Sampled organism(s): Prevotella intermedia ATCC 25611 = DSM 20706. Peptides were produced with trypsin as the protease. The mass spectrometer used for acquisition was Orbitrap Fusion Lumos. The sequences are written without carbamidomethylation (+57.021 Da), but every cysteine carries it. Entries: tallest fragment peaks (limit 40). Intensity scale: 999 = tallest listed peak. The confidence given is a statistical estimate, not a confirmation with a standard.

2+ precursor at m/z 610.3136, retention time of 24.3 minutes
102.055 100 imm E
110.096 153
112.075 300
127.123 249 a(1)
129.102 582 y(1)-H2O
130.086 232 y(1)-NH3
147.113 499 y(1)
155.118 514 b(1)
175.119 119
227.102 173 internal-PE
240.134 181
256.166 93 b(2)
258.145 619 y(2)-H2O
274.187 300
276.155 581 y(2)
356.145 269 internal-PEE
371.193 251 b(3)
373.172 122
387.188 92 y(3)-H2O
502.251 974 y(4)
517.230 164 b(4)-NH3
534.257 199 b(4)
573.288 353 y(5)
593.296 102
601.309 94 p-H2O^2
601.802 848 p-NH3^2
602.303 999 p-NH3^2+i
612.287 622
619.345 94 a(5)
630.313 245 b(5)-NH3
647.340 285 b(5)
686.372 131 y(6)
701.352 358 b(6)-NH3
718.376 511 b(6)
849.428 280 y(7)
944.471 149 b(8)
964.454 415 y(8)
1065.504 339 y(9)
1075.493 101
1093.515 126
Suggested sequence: [+26.0157]-KTDYIAPEEK
Match confidence: fairly confident
Modifications: an acetaldehyde adduct on the N-terminus; Calculated mass: 1218.6132 Da; Explained intensity: 83%; Backbone bonds with an ion: 8 of 9; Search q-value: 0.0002; Precursor neutral mass: 1218.613 Da; Stretches of unproven order: P7-E8